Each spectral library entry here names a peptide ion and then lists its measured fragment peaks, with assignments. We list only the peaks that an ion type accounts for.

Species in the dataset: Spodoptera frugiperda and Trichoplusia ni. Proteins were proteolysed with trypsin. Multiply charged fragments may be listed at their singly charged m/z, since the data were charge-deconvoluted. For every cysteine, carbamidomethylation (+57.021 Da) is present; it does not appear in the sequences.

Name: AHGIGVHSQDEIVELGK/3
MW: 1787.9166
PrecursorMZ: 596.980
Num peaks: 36
129.103 12 y1-H2O
130.087 6 y1-NH3
147.113 13 y1
181.109 25 a2
186.124 8 y2-H2O
204.135 36 y2
209.104 63 b2
317.219 27 y3
428.252 7 y4-H2O
446.261 16 y4
535.302 16 b6
545.331 12 y5
591.305 7 prec-NH3+++
672.358 11 b7
759.390 6 b8
762.406 4 y14++
787.459 8 y7
902.483 20 y8
1002.476 11 b10
1030.544 11 y9
1103.527 5 a11
1113.511 6 b11-H2O
1117.574 35 y10
1131.519 60 b11
1216.609 11 a12
1226.592 4 b12-H2O
1244.604 48 b12
1254.636 40 y11
1343.677 24 b13
1410.720 14 y13
1472.716 14 b14
1562.820 20 y15-H2O
1580.830 100 y15
1699.867 17 y16-H2O
1717.889 71 y16
1788.928 61 prec
Conf.: confident

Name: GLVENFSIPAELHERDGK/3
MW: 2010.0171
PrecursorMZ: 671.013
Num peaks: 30
120.081 5 Imm-F
129.103 3 y1-H2O
130.087 1 y1-NH3
143.118 10 a2
147.113 4 y1
171.113 8 b2
173.129 3 internal SI-CO
201.123 4 internal SI
204.135 4 y2
215.139 4 internal EL-CO
229.119 4 internal VE
234.124 1 internal NF-CO
243.135 4 internal EL
244.092 1 internal EN
262.119 3 internal NF
270.182 5 b3
343.163 2 internal VEN
632.846 3 y11++
741.367 4 y6
854.448 3 y7
920.972 2 y16++
983.491 3 y8
1054.535 2 y9
1133.565 4 y10-H2O
1151.581 100 y10
1351.695 16 y12
1498.772 7 y13
1612.813 6 y14
1723.838 6 y15-H2O
1741.860 7 y15
Conf.: confident

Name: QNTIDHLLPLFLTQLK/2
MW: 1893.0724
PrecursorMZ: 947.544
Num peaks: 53
120.081 21 Imm-F
129.102 6 y1-H2O
130.087 7 y1-NH3
147.113 18 y1
211.144 12 internal LP
225.098 5 b2-H2O
230.113 7 internal TQ
243.109 12 b2
253.093 5 internal DH
260.198 26 y2
326.146 14 b3-H2O
327.130 13 b3-NH3
343.196 4 internal LTQ
344.157 11 b3
358.213 12 internal PLF
366.178 7 internal IDH
370.244 6 y3-H2O
371.231 13 y3-NH3
388.254 6 y3
439.227 11 b4-H2O
471.297 16 y4-H2O
479.265 6 internal IDHL
489.306 32 y4
516.779 6 b9++
554.255 18 b5-H2O
573.322 6 b10++
584.390 4 y10-H2O++
602.390 14 y5
638.343 5 b11-NH3++
646.856 5 b11++
691.317 12 b6-H2O
692.301 30 b6-NH3
700.403 7 internal PLFLTQ
709.331 14 b6
749.457 13 y6
794.418 12 a7
804.402 18 b7-H2O
805.385 42 b7-NH3
822.410 38 b7
917.490 15 b8-H2O
918.471 75 b8-NH3
935.499 65 b8
938.548 11 prec-H2O++
959.594 100 y8
1072.679 60 y9
1128.605 31 b10-NH3
1145.622 15 b10
1185.769 30 y10
1275.682 32 b11-NH3
1292.714 13 b11
1322.828 26 y11
1437.850 20 y12
1488.820 4 b13-H2O
Conf.: confident

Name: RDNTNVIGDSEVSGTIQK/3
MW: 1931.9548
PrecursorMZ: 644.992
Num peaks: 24
130.086 3 y1-NH3
147.113 3 y1
257.159 4 y2-H2O
258.144 4 y2-NH3
260.088 4 internal GDS
292.131 6 b5-H2O++
301.139 7 b5++
350.671 6 b6++
489.312 5 y4
546.324 17 y5
601.271 59 b5
633.355 47 y6
672.345 32 a6
700.339 100 b6
732.429 32 y7
785.425 8 a7
813.416 30 b7
861.476 8 y8
870.451 5 b8
948.502 15 y9
985.482 8 b9
1102.550 7 y11-H2O
1120.556 43 y11
1201.549 8 b11
Conf.: confident